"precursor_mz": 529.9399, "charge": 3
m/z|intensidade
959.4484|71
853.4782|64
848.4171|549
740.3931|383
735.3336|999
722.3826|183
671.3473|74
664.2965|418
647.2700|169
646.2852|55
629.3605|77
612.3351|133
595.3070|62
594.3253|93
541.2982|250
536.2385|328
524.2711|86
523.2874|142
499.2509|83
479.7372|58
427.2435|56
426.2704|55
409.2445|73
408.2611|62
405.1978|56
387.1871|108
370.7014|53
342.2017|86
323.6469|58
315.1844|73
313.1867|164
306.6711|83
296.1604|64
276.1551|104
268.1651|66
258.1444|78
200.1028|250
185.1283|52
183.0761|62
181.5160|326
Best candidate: QAILDAQLAQMEEK (0.99)
Precursor mass error: +0.3 ppm
Bond coverage: 11 of 13
Fragment assignments:
183.0761,b2-NH3
185.1283,int(AI)
200.1028,b2
258.1444,y2-H2O
276.1551,y2
296.1604,b3-NH3
313.1867,b3
323.6469,y5-H2O++
342.2017,int(ILD)
387.1871,y3-H2O
405.1978,y3
408.2611,b4-H2O
409.2445,b4-NH3
426.2704,b4
479.7372,y8-H2O++
523.2874,b5-H2O
536.2385,y4
541.2982,b5
594.3253,b6-H2O
595.3070,b6-NH3
612.3351,b6
646.2852,y5-H2O
647.2700,y5-NH3
664.2965,y5
722.3826,b7-H2O
735.3336,y6
740.3931,b7
848.4171,y7
853.4782,b8
959.4484,y8-NH3

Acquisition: In terms of species, the sample is from Chlamydomonas reinhardtii. The sample: strain: CC-4422 (dhc1b-3, mt+); genotype: dhc1b-3 temperature-sensitive dynein-2 heavy chain mutant; material: cilia; treatment: 34 °C for 10 hours, in situ DSSO cross-linking; medium: Tris-acetate-phosphate (TAP); extract: DSSO cross-linked peptides, size exclusion chromatography fraction; fraction: SEC C4. The proteins underwent trypsin digestion. Measured on Orbitrap Eclipse.